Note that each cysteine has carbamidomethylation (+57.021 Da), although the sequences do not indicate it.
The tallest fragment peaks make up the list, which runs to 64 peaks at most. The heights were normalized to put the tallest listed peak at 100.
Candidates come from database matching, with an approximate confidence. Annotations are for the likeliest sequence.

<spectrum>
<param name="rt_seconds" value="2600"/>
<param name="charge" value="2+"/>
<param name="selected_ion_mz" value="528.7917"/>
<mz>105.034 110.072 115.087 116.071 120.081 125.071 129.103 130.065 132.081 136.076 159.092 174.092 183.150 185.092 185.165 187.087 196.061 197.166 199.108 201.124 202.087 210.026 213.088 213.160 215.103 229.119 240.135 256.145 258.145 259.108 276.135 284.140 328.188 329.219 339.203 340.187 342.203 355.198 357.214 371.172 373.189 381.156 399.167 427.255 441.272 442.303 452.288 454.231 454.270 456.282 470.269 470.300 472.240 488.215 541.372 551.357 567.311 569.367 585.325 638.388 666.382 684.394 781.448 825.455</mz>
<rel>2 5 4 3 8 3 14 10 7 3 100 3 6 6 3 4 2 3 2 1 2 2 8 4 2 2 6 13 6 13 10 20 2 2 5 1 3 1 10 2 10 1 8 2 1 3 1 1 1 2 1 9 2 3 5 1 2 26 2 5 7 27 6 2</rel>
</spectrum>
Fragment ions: 276.135 is y2 | 373.189 is y3 | 488.215 is y4 | 258.145 is b2 | 357.214 is b3 | 470.300 is b4 | 569.367 is b5 | 684.394 is b6 | 781.448 is b7 | 240.135 is b2-H2O | 339.203 is b3-H2O | 340.187 is b3-NH3 | 452.288 is b4-H2O | 551.357 is b5-H2O | 666.382 is b6-H2O | 329.219 is a3 | 442.303 is a4 | 541.372 is a5 | 185.092 is internal-DP-CO | 185.165 is internal-VL-CO | 201.124 is internal-EV-CO | 213.088 is internal-DP | 213.160 is internal-VL | 215.103 is internal-VD | 229.119 is internal-EV | 256.145 is internal-PW-CO | 284.140 is internal-PW | 328.188 is internal-LVD | 342.203 is internal-EVL | 399.167 is internal-DPW | 427.255 is internal-VLVD | 441.272 is internal-EVLV | 159.092 is Imm-W
Assignment: KEVLVDPWA
Reliability: confident, 99%
Not ruled out: -
Calculated monoisotopic mass: 1055.5651 Da | Precursor mass error: +3.5 ppm | Observed mass: 1055.569 Da | Order not fixed by the main ion series: K1-E2, W8-A9

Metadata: The sample material stems from Macrostomum lignano. Conditions of this sample: strain: DV1; material: tail tissue; extract: deglycosylated. Proteolysis: Lys-N. Recorded with HCD fragmentation (instrument: Q Exactive).